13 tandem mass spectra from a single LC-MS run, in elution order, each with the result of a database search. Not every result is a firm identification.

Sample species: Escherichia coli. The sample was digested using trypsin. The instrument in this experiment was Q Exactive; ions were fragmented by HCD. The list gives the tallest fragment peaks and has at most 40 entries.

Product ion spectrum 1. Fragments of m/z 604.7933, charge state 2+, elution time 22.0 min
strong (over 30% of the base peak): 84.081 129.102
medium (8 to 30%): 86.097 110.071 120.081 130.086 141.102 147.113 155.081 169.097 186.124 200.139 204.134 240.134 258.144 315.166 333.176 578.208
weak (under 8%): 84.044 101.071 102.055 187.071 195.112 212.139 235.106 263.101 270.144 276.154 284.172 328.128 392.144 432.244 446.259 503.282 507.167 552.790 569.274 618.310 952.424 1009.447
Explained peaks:
y1-H2O+ 129.102
imm K-NH3 84.081
y1-NH3+ 130.086
y1+ 147.113
b3+ 315.166
y2+ 333.176
imm F 120.081
b2+ 200.139
y8+ 1009.447
y9++ 569.274
y3+ 432.244
y4+ 503.282
imm E-H2O 84.044
imm E 102.055
int DFE 392.144
y5+ 618.310
Candidate peptides: {"AKDFEDAVE(cam)K": 0.45, "AKDFED(cam)AVEK": 0.20}
Localization is not certain.
Measured neutral mass: 1207.572 Da

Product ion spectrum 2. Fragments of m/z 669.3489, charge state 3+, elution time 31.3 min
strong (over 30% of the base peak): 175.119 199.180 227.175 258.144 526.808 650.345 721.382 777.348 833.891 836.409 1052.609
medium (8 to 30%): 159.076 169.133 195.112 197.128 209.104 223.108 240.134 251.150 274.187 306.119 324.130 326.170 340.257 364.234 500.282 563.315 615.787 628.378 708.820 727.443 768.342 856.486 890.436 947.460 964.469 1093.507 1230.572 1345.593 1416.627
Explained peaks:
a2+ 199.180
b2+ 227.175
y7+ 721.382
y8+ 836.409
y14++ 777.348
y15++ 833.891
y1+ 175.119
y6+ 650.345
y9+ 964.469
y2+ 274.187
int AS 159.076
y16++ 890.436
int HAD 324.130
b3+ 340.257
y13++ 708.820
int LH 251.150
y10+ 1093.507
y11+ 1230.572
int ILH 364.234
y12+ 1345.593
int HA 209.104
y5+ 563.315
y11++ 615.787
y13+ 1416.627
y14-H2O++ 768.342
Candidate peptides: {"ILILHADHEQN(deam)ASTSTVR": 0.99}
Elemental formula: C85H140N26O30 | Calculated mass: 2005.0229 Da | Backbone bonds with an ion: 14 of 17 | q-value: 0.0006 | Taxon: Escherichia coli | Measured neutral mass: 2005.025 Da | Order taken from the database: T14-T16

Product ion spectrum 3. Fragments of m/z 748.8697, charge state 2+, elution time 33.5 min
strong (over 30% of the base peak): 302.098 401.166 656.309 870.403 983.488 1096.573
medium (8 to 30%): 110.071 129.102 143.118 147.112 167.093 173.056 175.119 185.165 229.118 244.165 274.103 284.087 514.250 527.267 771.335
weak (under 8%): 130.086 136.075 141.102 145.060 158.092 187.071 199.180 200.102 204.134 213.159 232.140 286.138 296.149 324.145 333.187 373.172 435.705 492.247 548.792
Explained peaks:
b3+ 302.098
y8+ 983.488
b4+ 401.166
y7+ 870.403
y9+ 1096.573
y5+ 656.309
y6+ 771.335
b2+ 173.056
imm H 110.071
y4+ 527.267
y1+ 175.119
b5+ 514.250
int EV 229.118
b3-H2O+ 284.087
a3+ 274.103
int VI-CO 185.165
a4+ 373.172
y8++ 492.247
int VI 213.159
y1-NH3+ 158.092
int GEV 286.138
y9++ 548.792
int GE 187.071
y3+ 333.187
a2+ 145.060
y7++ 435.705
y2+ 232.140
Candidate peptides: {"DGEVIIVDEH(cam)TGR": 0.75}
Measured neutral mass: 1495.725 Da

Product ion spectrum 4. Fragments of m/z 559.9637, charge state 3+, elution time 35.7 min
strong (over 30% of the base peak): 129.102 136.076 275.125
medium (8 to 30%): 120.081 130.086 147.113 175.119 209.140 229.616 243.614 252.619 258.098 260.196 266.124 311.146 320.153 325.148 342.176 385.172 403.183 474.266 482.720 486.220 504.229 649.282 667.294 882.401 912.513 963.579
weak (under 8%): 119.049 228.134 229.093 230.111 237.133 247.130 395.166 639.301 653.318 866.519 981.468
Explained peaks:
imm Y 136.076
b2+ 275.125
y1-H2O+ 129.102
b4-H2O+ 486.220
y1+ 147.113
y1-NH3+ 130.086
b4+ 504.229
b3-H2O+ 385.172
b4-H2O++ 243.614
b4++ 252.619
b5+ 667.294
y2+ 260.196
b5-H2O+ 649.282
y8+ 912.513
b3+ 403.183
int HQ 266.124
b8++ 482.720
int LNN 342.176
b5-H2O++ 325.148
int LN 228.134
int NN 229.093
a5+ 639.301
a2+ 247.130
Candidate peptides: {"HHQTYVTN(-nh3)LNNLIK": 0.40, "HHQTYVTNLN(-nh3)NLIK": 0.15, "HHQTYVTNLNN(-nh3)LIK": 0.15}
Localization is not certain.
Measured neutral mass: 1676.869 Da

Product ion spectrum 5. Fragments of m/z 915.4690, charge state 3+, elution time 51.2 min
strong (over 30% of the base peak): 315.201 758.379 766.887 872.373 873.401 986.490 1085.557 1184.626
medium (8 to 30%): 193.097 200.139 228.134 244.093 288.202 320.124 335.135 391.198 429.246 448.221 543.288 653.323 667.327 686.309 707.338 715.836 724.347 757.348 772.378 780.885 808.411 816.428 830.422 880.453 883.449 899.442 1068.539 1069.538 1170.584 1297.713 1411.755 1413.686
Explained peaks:
y10+ 1085.557
y8+ 873.401
y9+ 986.490
y11+ 1184.626
y7+ 758.379
y3+ 315.201
b8+ 872.373
b14++ 780.885
b7+ 757.348
b6+ 686.309
y5+ 543.288
b3+ 244.093
b14-NH3++ 772.378
b13++ 724.347
b13-NH3++ 715.836
y2-H2O+ 200.139
b12++ 667.327
b15++ 830.422
int NL 228.134
y4+ 429.246
y10-NH3+ iso1 1069.538
int YNL 391.198
y15++ 816.428
y13+ 1411.755
int GYN 335.135
y10-NH3+ 1068.539
b11+ 1170.584
y12+ 1297.713
int LGYN 448.221
Candidate peptides: {"DGAQK(cam)EADKLGYNLVVLDSQNNPAK": 0.45, "DGAQKE(cam)ADKLGYNLVVLDSQNNPAK": 0.20, "(cam)-DGAQKEADKLGYNLVVLDSQNNPAK": 0.05}
Localization is not certain.
Measured neutral mass: 2743.385 Da

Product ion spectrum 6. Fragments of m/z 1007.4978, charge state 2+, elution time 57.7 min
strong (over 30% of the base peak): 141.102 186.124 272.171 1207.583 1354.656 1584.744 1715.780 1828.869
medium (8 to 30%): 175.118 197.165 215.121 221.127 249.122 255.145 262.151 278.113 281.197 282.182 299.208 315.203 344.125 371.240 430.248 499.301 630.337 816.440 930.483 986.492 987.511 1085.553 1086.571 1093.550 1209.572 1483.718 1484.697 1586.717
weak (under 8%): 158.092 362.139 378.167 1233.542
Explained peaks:
b1+ 186.124
y14+ 1715.780
y2+ 272.171
y13+ 1584.744
y15+ 1828.869
y11+ 1354.656
y10+ 1207.583
y12+ 1483.718
y8+ 930.483
y9+ 1093.550
y1+ 175.118
y7+ 816.440
b2+ 299.208
b2-NH3+ 282.182
y2-NH3+ 255.145
y5+ 630.337
y3+ 371.240
b2-H2O+ 281.197
b3+ 430.248
y4+ 499.301
int NY 278.113
int MTE-H2O 344.125
int TEF 378.167
y1-NH3+ 158.092
int MTE 362.139
Candidate peptides: {"(cam)-KLMTEFNYNSVMQVPR": 0.90}
Elemental formula: C88H140N24O26S2 | Calculated mass: 2012.9812 Da | Backbone bonds with an ion: 14 of 15 | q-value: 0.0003 | Taxon: Escherichia coli | Measured neutral mass: 2012.981 Da | Order taken from the database: S10-V11

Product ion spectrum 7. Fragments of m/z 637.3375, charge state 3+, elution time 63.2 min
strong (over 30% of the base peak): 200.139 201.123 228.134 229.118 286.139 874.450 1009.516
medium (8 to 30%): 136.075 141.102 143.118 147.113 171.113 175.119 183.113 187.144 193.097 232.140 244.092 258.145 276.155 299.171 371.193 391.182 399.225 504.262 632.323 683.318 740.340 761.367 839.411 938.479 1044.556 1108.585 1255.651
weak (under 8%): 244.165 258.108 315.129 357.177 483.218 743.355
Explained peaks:
int GDL 286.139
a2+ 200.139
y10+ 1009.516
b2+ 228.134
y2+ 232.140
y7+ 740.340
y8+ 839.411
y11+ 1108.585
y9+ 938.479
b3+ 299.171
y1+ 175.119
y12+ 1255.651
int AGD 244.092
y6+ 683.318
int QAD 315.129
int AGDL 357.177
Candidate peptides: {"(cam)-VAAAGDLFVAVVGHQADGR": 0.65}
Measured neutral mass: 1908.991 Da

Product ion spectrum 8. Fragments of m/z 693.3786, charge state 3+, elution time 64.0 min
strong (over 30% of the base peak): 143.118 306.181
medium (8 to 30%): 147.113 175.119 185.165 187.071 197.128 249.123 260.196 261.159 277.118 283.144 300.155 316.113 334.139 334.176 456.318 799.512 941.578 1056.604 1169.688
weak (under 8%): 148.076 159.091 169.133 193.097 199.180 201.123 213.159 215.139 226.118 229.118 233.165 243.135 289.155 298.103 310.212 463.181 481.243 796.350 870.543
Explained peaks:
a1+ 143.118
a2+ 306.181
y4+ 456.318
y10+ 1056.604
b2+ 334.176
int PV 197.128
int FE 277.118
int GEL 300.155
int EG 187.071
y1+ 147.113
int VI-CO 185.165
y11+ 1169.688
int EGE 316.113
y2+ 260.196
int FEG 334.139
y9+ 941.578
int FE-CO 249.123
y8+ 870.543
int EL-CO 215.139
int FEGE 463.181
int VI 213.159
int PV-CO 169.133
int ID-CO 201.123
int PVI 310.212
int EGE-H2O 298.103
int ID 229.118
b3+ 481.243
int EL 243.135
b6+ 796.350
Candidate peptides: {"(cam)-LYFEGELIDAATNKPVIK": 0.70}
Measured neutral mass: 2077.114 Da

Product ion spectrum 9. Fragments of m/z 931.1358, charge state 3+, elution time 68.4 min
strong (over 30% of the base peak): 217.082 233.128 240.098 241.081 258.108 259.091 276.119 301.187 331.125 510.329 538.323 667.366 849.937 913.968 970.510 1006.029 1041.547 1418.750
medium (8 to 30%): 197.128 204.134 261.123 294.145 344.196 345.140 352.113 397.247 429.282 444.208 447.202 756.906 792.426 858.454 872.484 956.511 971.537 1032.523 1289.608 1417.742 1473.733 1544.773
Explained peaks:
y3+ 301.187
y12+ iso1 1418.750
y12+ 1417.742
y8+ 872.484
y2+ 204.134
y4+ 429.282
Candidate peptides: {"EGKPVFYYTWTPYWVSNELKPGK as its M+2 isotope": 0.90}
Elemental formula: C136H189N29O35 | Calculated mass: 2788.3901 Da | Backbone bonds with an ion: 5 of 22 | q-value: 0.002 | Taxon: Escherichia coli | Measured neutral mass: 2790.386 Da (M+2 peak) | Order taken from the database: E1-T11, P12-V15, S16-L19, G22-K23

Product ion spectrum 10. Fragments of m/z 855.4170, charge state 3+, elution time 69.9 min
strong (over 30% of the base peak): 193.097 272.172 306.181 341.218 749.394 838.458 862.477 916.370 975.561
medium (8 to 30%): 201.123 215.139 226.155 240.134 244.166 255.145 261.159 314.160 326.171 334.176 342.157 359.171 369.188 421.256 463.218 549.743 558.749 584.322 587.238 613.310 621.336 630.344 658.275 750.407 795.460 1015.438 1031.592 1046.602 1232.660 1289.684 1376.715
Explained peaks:
y7+ 862.477
y6+ 749.394
y8+ 975.561
y9+ 1046.602
y5+ 621.336
y3+ 421.256
b14-NH3++ 658.275
y12+ 1289.684
y13+ 1376.715
y11+ 1232.660
Candidate peptides: {"(ac)-HFM(ox)NASGGGVTASGGEAILQAEFVR": 0.30}
Measured neutral mass: 2563.229 Da

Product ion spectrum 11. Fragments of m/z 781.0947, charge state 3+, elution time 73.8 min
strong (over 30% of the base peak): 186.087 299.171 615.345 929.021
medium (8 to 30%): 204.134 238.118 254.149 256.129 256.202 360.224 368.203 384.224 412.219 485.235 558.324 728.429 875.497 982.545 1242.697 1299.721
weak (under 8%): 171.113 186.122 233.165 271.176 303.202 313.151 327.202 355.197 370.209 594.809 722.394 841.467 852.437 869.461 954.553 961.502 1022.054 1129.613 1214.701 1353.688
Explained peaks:
b2+ 186.087
y7+ 615.345
y18++ 929.021
b3+ 299.171
y8+ 728.429
y2+ 204.134
y6+ 558.324
y9+ 875.497
y4+ 360.224
b5+ 485.235
int PTGVG 412.219
int PNR 368.203
int GPT 256.129
int GPT-H2O 238.118
y3+ 303.202
b4+ 370.209
y20++ 1022.054
b12-H2O++ 594.809
b8+ 852.437
b13+ 1353.688
a3+ 271.176
int GL 171.113
y2-H2O+ 186.122
int PIGS 355.197
int GPTG 313.151
Candidate peptides: {"(cam)-AGLADPNRPIGSFLFLGPTGVGK": 0.70}
Measured neutral mass: 2340.262 Da

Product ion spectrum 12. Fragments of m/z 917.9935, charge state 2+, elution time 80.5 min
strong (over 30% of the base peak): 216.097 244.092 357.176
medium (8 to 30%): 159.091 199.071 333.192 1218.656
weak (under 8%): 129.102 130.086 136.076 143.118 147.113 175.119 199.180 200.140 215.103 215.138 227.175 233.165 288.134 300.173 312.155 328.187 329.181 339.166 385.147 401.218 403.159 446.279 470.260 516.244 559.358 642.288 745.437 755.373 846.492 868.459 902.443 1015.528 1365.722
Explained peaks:
b2+ 244.092
b3+ 357.176
a2+ 216.097
y2+ 333.192
y10+ 1218.656
imm W 159.091
b4+ 470.260
y11+ 1365.722
y3+ 446.279
int DTWL 516.244
int LL-CO 199.180
int LL 227.175
y4+ 559.358
int TWL 401.218
y1-H2O+ 129.102
int TW 288.134
y1+ 147.113
int DTW 403.159
a3+ 329.181
int DTW-H2O 385.147
int WL 300.173
y5+ 745.437
y6+ 846.492
int VD 215.103
b3-H2O+ 339.166
y1-NH3+ 130.086
Candidate peptides: {"(cam)-GELLFGTVDTWLIWK": 0.75}
Measured neutral mass: 1833.972 Da

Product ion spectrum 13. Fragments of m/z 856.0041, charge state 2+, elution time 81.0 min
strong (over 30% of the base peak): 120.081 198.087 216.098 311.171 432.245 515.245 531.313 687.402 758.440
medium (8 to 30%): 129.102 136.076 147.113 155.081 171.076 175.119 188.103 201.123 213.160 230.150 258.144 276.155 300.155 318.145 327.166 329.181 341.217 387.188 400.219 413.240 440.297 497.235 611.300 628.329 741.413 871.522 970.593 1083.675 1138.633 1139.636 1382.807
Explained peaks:
b5+ 515.245
b2-H2O+ 198.087
b3-H2O+ 311.171
b2+ 216.098
y4+ 432.245
y7+ 687.402
y5+ 531.313
y8+ 758.440
y11+ 1083.675
b6+ 628.329
y2-H2O+ 258.144
y10+ 970.593
y9+ 871.522
b4+ 400.219
int LAD 300.155
y1-H2O+ 129.102
b3+ 329.181
b7+ 741.413
y2+ 276.155
int VLAG 341.217
int SL 201.123
b5-H2O+ 497.235
int IV 213.160
int SLAD 387.188
int LADI 413.240
a2+ 188.103
y1+ 147.113
Candidate peptides: {"(cam)-ASLADIIVLAGVVGVEK": 0.70}
Measured neutral mass: 1709.994 Da